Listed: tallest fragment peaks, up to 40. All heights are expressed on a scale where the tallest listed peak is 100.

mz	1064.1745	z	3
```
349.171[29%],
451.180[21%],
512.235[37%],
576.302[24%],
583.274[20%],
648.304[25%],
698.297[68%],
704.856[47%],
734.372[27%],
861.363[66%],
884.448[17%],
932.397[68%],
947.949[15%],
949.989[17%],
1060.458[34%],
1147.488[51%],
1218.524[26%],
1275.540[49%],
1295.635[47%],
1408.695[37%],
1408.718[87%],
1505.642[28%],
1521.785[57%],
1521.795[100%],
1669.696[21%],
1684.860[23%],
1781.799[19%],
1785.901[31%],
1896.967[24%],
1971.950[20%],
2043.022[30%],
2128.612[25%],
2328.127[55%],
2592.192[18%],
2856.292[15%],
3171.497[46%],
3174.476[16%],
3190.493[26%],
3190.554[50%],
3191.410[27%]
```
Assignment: LTTPYGTFNTQAIIYTQ(deam)GASQAYDAYDSK as its M+1 isotope (90%)
Modified residues: deamidation on Q17 | Chemical formula: C143H209N33O50 | Explained intensity: 66% | Bonds covered: 17 of 28 | Source protein: T9SS C-terminal target domain-containing protein (D1632_04965, A0A3M7LFJ5) | Protein positions: 595-623 | Neutral mass: 3189.502 Da (M+1 peak)
Ions assigned: y3 (349.17), int(YTQ(deam)G) (451.18), y4 (512.24), b5 (576.30), y5 (583.27), y6 (698.30), b7 (734.37), y7 (861.36), y8 (932.40), y17^2 (947.95), y9 (1060.46), y10 (1147.49), y11 (1218.52), y12 (1275.54), b12 (1295.64), b13 (1408.72), y14 (1505.64), b14 (1521.80), b15 (1684.86), y16 (1781.80), b16 (1785.90), b17-18 (1896.97), b18 (1971.95), b19 (2043.02), y26-18 (2856.29)

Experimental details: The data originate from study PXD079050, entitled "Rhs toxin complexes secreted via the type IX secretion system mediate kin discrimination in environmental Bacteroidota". Origin (species): Chryseobacterium nematophagum. Sample details: material: culture supernatant (secreted proteins); genotype: wild type; time: overnight culture; extract: TCA precipitation. Digestion: trypsin. Source instrument: timsTOF HT.